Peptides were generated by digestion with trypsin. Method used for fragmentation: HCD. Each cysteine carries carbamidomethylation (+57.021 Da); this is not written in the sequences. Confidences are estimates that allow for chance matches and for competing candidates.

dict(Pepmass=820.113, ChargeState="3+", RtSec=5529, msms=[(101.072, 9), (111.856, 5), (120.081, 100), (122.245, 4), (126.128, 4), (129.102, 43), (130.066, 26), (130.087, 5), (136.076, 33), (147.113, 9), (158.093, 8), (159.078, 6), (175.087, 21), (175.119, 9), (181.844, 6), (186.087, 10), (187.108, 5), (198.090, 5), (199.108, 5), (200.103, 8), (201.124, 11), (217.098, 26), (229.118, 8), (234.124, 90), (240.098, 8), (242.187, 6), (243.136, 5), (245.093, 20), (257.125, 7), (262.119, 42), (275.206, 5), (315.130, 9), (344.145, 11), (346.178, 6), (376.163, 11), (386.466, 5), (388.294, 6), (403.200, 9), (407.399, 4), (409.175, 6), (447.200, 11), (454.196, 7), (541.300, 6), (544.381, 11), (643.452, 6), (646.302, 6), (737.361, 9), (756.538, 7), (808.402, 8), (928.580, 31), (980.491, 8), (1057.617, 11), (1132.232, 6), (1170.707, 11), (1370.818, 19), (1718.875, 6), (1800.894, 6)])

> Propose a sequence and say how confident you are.
NFNAAQDLDVSLLEGDLVGVIKK - confident

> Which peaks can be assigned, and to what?
101.072 immonium Q, 120.081 immonium F, 129.102 y1-H2O, 130.087 y1-NH3, 147.113 y1, 158.093 internal NA-CO, 186.087 internal NA, 187.108 internal VS, 200.103 internal AQ, 201.124 internal SL, 229.118 internal DL, 234.124 a2, 242.187 internal IK, 243.136 internal LE, 245.093 b2-NH3, 257.125 internal NAA, 262.119 b2, 275.206 y2, 315.130 internal AQD, 344.145 internal DLD, 376.163 b3, 388.294 y3, 447.200 b4, 544.381 y5, 643.452 y6, 646.302 b6, 756.538 y7, 928.580 y9, 1057.617 y10, 1170.707 y11, 1370.818 y13